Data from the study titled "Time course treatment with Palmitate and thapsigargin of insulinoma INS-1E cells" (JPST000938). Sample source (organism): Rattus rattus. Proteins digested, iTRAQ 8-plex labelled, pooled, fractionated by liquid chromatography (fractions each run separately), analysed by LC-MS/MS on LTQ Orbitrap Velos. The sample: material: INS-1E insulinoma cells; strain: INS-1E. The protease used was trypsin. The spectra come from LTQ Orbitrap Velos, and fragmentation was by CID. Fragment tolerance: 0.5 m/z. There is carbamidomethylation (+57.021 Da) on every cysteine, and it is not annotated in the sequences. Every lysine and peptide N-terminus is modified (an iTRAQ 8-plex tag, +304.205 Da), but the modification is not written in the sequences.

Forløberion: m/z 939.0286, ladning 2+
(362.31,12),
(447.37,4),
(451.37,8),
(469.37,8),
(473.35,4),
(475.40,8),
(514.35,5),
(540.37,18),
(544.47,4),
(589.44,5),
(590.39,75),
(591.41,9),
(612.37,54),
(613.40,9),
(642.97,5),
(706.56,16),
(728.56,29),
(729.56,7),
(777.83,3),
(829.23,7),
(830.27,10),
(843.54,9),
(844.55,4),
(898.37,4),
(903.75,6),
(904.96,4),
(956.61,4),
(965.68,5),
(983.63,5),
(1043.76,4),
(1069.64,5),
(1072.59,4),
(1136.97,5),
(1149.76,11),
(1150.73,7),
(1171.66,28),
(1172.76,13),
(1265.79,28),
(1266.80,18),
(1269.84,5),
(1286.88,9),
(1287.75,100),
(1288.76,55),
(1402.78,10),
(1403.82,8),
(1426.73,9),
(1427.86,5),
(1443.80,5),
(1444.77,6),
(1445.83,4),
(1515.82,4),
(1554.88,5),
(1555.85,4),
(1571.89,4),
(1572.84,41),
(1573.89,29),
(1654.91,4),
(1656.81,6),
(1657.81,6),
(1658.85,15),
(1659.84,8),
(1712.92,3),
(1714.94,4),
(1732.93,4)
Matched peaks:
451.37 y1+ +K
706.56 y4+ +ALA
843.54 y5+ +D[Cation:Na]
956.61 y6+ +L
1043.76 y7+ +S
1287.75 y9+ +PF
1402.78 y10+ +D
1515.82 y11+ +I
362.31 b1+ +G
475.40 b2+ +I
590.39 b3+ +D
1171.66 b8+
1426.73 b11+ +ALA
1269.84 y9-H2O+
447.37 a2+
591.41 b3+ 13C
844.55 y5+ 13C
1172.76 b8+ 13C
1288.76 y9+ 13C
1403.82 y10+ 13C
1427.86 b11+ 13C
Possible peptides:
1) GIDPFSLDALAK with a sodium ion in place of a proton (+21.982 Da) (unlocalised) (fairly high, 90%)